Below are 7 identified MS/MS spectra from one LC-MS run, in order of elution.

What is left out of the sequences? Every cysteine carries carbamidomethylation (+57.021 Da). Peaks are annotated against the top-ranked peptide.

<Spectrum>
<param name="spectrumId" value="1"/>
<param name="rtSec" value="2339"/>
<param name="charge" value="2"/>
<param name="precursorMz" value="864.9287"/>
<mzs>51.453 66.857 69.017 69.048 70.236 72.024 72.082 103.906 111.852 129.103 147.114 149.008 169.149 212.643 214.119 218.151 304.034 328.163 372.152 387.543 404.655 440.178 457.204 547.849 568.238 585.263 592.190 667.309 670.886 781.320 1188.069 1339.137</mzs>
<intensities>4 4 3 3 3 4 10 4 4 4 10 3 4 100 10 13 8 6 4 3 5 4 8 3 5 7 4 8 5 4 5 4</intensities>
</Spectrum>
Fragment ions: 147.114 [y1] | 218.151 [y2] | 214.119 [b2] | 328.163 [b3] | 457.204 [b4] | 585.263 [b6] | 129.103 [y1-H2O] | 440.178 [b4-NH3] | 568.238 [b6-NH3] | 667.309 [b7-NH3] | 372.152 [internal NEGA] | 72.082 [immonium V]
Putative peptide: VNNEGAVIDNNGNTVAK
P(correct): 0.90
Formula: C70H117N23O28; Monoisotopic mass: 1727.8438 Da; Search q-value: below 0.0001; From protein: DUF6987 domain-containing protein (CNAG_00848, J9VK61)

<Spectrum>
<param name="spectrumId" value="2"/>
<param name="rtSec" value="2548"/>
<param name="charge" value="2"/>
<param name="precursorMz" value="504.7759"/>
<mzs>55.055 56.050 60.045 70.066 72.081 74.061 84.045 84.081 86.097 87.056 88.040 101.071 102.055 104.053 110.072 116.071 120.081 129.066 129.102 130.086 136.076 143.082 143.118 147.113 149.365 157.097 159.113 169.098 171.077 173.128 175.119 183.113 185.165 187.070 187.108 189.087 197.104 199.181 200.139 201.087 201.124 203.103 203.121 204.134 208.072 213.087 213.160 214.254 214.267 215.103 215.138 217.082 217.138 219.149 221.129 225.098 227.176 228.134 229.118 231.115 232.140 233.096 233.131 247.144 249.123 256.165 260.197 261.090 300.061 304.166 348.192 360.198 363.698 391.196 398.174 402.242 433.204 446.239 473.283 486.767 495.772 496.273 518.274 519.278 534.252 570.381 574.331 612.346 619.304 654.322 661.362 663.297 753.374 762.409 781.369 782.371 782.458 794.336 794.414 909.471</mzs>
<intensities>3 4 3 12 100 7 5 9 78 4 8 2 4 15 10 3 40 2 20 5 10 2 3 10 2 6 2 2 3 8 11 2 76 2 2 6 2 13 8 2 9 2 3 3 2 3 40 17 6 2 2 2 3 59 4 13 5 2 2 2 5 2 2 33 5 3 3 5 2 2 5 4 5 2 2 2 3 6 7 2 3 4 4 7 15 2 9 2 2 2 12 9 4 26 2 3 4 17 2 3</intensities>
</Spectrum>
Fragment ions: 175.119 [y1] | 232.140 [y2] | 360.198 [y3] | 473.283 [y4] | 574.331 [y5] | 661.362 [y6] | 762.409 [y7] | 909.471 [y8] | 247.144 [b2] | 348.192 [b3] | 446.239 [y8-H2O++] | 219.149 [a2] | 495.772 [parent-H2O++] | 171.077 [internal TS-H2O] | 189.087 [internal TS] | 215.138 [internal TL] | 221.129 [internal FT-CO] | 231.115 [internal FT-H2O] | 249.123 [internal FT] | 60.045 [immonium S] | 72.081 [immonium V] | 74.061 [immonium T] | 84.045 [immonium Q-NH3] | 86.097 [immonium L/I] | 101.071 [immonium Q] | 120.081 [immonium F]
Putative peptide: VFTSTLQGR
P(correct): 0.99
Formula: C44H73N13O14; Monoisotopic mass: 1007.5400 Da; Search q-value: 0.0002; From protein: ATP-dependent DNA helicase II subunit 2 (CNAG_03637, J9VN62)

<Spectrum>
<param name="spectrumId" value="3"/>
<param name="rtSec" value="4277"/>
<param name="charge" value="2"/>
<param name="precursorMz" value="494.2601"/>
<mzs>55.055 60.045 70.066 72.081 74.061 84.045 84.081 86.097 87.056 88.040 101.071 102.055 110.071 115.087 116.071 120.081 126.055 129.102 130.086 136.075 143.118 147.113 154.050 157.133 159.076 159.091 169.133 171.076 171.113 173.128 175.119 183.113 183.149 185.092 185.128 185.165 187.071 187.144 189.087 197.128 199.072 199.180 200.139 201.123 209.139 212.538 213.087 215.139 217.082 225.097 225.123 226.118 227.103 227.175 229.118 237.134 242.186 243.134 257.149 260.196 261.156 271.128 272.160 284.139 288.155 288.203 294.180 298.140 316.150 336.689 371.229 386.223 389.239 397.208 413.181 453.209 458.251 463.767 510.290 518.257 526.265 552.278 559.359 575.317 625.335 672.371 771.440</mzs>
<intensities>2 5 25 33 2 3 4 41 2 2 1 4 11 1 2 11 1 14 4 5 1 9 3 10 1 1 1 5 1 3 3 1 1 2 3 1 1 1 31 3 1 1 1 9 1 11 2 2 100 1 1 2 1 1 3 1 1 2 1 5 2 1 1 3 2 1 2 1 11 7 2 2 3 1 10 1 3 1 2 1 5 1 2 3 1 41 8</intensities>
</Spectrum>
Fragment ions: 147.113 [y1] | 260.196 [y2] | 389.239 [y3] | 575.317 [y4] | 672.371 [y5] | 336.689 [y5++] | 771.440 [y6] | 386.223 [y6++] | 217.082 [b2] | 316.150 [b3] | 129.102 [y1-H2O] | 130.086 [y1-NH3] | 242.186 [y2-H2O] | 371.229 [y3-H2O] | 199.072 [b2-H2O] | 298.140 [b3-H2O] | 60.045 [a1] | 189.087 [a2] | 288.155 [a3] | 169.133 [internal VP-CO] | 197.128 [internal VP] | 201.123 [internal EV-CO] | 215.139 [internal EI-CO] | 225.123 [internal EI-H2O] | 229.118 [internal EV] | 243.134 [internal EI] | 284.139 [internal PW] | 413.181 [internal PWE] | 526.265 [internal PWEI] | 70.066 [immonium P] | 72.081 [immonium V] | 84.045 [immonium E-H2O] | 84.081 [immonium K-NH3] | 86.097 [immonium L/I] | 102.055 [immonium E] | 159.091 [immonium W]
Putative peptide: SEVPWEIK
P(correct): 0.99
Formula: C46H70N10O14; Monoisotopic mass: 986.5073 Da; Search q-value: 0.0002; From protein: NEDD8-activating enzyme E1 regulatory subunit (CNAG_06219, J9VVH1)

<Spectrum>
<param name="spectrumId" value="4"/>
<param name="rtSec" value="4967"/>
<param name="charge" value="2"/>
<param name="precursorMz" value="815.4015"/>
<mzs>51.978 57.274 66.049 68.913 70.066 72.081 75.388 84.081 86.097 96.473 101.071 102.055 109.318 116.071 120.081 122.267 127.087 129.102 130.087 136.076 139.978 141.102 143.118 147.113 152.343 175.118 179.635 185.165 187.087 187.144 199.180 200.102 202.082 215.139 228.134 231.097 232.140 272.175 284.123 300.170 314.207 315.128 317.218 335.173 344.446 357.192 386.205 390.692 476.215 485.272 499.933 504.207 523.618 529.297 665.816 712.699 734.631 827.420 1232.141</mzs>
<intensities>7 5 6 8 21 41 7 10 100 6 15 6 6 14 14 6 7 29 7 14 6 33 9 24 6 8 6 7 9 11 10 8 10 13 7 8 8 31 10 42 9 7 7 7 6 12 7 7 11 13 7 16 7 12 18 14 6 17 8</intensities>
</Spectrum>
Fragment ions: 147.113 [y1] | 317.218 [y3] | 529.297 [y5] | 827.420 [y8] | 665.816 [y13++] | 300.170 [b2] | 357.192 [b3] | 129.102 [y1-H2O] | 130.087 [y1-NH3] | 272.175 [a2] | 284.123 [internal GPE] | 70.066 [immonium P] | 84.081 [immonium K-NH3] | 86.097 [immonium L/I] | 102.055 [immonium E] | 136.076 [immonium Y]
Putative peptide: LWGPEGYPNSPDGLK
P(correct): 0.90
Formula: C75H108N18O23; Monoisotopic mass: 1628.7835 Da; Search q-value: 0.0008; From protein: Autophagy-related protein 13 (CNAG_00778, J9VK04)

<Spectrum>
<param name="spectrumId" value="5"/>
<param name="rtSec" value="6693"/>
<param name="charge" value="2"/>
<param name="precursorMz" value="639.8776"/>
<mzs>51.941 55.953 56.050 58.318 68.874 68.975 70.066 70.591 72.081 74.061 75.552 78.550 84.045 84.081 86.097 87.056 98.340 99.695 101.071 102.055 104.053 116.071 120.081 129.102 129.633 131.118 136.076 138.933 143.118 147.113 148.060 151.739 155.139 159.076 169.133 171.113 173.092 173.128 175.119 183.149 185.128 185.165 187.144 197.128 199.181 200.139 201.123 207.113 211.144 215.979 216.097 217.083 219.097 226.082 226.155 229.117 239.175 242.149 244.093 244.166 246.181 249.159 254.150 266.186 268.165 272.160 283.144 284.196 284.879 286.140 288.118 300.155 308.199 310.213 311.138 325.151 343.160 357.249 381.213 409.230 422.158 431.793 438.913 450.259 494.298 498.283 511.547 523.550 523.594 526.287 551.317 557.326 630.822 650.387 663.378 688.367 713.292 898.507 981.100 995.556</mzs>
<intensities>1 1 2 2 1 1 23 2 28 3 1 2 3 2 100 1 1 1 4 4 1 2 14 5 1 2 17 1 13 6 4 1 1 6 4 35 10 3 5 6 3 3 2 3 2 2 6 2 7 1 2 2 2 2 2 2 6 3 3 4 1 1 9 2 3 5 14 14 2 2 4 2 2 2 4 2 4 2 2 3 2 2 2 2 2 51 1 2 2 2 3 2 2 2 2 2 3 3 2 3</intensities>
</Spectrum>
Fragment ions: 147.113 [y1] | 244.166 [y2] | 557.326 [y5] | 688.367 [y6] | 898.507 [y8] | 995.556 [y9] | 498.283 [y9++] | 171.113 [b2] | 284.196 [b3] | 129.102 [y1-H2O] | 226.155 [y2-H2O] | 266.186 [b3-H2O] | 143.118 [a2] | 183.149 [internal LP-CO] | 211.144 [internal LP] | 308.199 [internal LPP] | 70.066 [immonium P] | 84.045 [immonium E-H2O] | 84.081 [immonium K-NH3] | 86.097 [immonium L/I] | 102.055 [immonium E] | 104.053 [immonium M]
Putative peptide: GILPPLMLEAPK
P(correct): 0.99
Formula: C60H103N13O15S; Monoisotopic mass: 1277.7417 Da; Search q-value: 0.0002; From protein: Solute carrier family 25 (Mitochondrial 2-oxodicarboxylate transporter), member 21 (CNAG_01752, J9VZ91)

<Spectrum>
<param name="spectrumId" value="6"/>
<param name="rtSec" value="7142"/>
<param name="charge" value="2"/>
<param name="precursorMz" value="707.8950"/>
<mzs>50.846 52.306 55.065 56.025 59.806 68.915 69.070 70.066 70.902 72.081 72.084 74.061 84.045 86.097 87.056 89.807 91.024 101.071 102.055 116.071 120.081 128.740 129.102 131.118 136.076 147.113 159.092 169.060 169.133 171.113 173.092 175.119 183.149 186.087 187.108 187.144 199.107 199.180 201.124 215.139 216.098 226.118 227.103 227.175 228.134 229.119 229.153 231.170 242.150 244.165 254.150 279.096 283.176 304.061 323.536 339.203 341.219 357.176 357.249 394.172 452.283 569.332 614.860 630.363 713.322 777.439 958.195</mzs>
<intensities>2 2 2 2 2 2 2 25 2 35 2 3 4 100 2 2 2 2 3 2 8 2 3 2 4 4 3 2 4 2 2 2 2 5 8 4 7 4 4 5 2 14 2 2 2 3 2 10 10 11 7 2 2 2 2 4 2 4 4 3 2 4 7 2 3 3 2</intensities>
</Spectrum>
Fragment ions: 231.170 [y2] | 242.150 [b2] | 357.176 [b3] | 569.332 [b5] | 171.113 [internal VA] | 173.092 [internal AT] | 187.144 [internal TI-CO] | 201.124 [internal DI-CO] | 215.139 [internal TI] | 216.098 [internal NT] | 229.119 [internal DI] | 72.081 [immonium V] | 74.061 [immonium T] | 84.045 [immonium E-H2O] | 86.097 [immonium L/I] | 87.056 [immonium N] | 101.071 [immonium Q] | 102.055 [immonium E]
Putative peptide: LQDIVNTEVATIV
P(correct): 0.85
Formula: C62H107N15O22; Monoisotopic mass: 1413.7715 Da; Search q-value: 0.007; From protein: Ca3427-like PBP 2 domain-containing protein (CNAG_04749, J9W0B9)

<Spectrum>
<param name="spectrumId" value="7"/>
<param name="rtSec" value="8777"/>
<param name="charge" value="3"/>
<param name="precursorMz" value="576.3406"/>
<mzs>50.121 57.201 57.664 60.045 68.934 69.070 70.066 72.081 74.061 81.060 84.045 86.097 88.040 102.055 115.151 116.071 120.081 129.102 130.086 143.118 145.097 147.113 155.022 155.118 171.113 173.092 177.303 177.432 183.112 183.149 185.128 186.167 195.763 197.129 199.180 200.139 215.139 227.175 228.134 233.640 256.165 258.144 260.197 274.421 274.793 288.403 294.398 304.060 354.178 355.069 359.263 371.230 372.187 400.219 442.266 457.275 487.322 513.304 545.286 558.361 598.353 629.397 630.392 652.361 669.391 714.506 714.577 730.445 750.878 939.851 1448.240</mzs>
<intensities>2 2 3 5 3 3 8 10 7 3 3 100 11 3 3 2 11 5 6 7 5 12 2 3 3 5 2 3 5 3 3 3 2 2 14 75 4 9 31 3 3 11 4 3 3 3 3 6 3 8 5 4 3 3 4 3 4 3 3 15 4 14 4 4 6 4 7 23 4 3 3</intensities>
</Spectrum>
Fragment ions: 147.113 [y1] | 74.061 [y1++] | 260.197 [y2] | 359.263 [y3] | 487.322 [y4] | 558.361 [y5] | 629.397 [y6] | 730.445 [y7] | 228.134 [b2] | 372.187 [b4] | 598.353 [b6] | 669.391 [b7] | 129.102 [y1-H2O] | 130.086 [y1-NH3] | 442.266 [y9-NH3++] | 354.178 [b4-H2O] | 652.361 [b7-NH3] | 200.139 [a2] | 143.118 [internal GL-CO] | 145.097 [internal TA-CO] | 171.113 [internal GL] | 173.092 [internal TA] | 185.128 [internal LA] | 197.129 [internal IT-H2O] | 199.180 [internal LL-CO] | 215.139 [internal IT] | 227.175 [internal LL] | 256.165 [internal LAA] | 258.144 [internal ISG] | 371.230 [internal ISGL] | 60.045 [immonium S] | 72.081 [immonium V] | 84.045 [immonium Q-NH3] | 86.097 [immonium L/I]
Putative peptide: NISGLLAASGITAAQVLK
P(correct): 0.99
Formula: C76H135N21O24; Monoisotopic mass: 1725.9989 Da; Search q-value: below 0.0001; From protein: Endoribonuclease L-PSP (CNAG_04066, J9VJH1)

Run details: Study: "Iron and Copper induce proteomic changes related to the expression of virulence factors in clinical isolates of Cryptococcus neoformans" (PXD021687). Origin (species): Cryptococcus neoformans VNI. Sample conditions: strain: clinical isolate 2807 (VNI); material: cytoplasmic protein extract of yeast cells; medium: minimal medium. Proteolysis: trypsin. Instrument used: Q Exactive HF.